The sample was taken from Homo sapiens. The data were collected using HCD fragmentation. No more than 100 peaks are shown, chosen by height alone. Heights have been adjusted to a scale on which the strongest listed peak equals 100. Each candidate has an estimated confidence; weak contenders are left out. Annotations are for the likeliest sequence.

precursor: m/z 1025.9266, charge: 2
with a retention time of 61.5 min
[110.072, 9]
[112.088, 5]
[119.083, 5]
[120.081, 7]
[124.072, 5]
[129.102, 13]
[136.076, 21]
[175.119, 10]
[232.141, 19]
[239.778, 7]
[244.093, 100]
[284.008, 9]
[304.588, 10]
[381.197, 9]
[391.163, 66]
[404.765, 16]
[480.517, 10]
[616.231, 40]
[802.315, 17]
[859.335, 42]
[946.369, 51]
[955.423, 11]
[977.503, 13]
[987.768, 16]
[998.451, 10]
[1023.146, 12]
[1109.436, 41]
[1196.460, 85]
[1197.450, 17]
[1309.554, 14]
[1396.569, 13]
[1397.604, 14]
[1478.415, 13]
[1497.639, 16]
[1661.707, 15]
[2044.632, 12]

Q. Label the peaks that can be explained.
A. 616.231 is y7, 802.315 is y8 +W, 859.335 is y9 +G, 946.369 is y10 +S, 1109.436 is y11 +Y, 1196.460 is y12 +S, 1309.554 is y13 +L, 1396.569 is y14 +S, 1497.639 is y15 +T, 244.093 is b2 +DQ, 391.163 is b3 +F, 110.072 is immonium H, 120.081 is immonium F, 136.076 is immonium Y

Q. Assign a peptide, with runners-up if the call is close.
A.
1. DQFYTSLSYSGWGGSSGHD, firm, 99%

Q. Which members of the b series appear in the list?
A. b2 and b3.

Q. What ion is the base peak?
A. For m/z 244.093, the assignment is b2: the first 2 residues (DQ), charge 1+.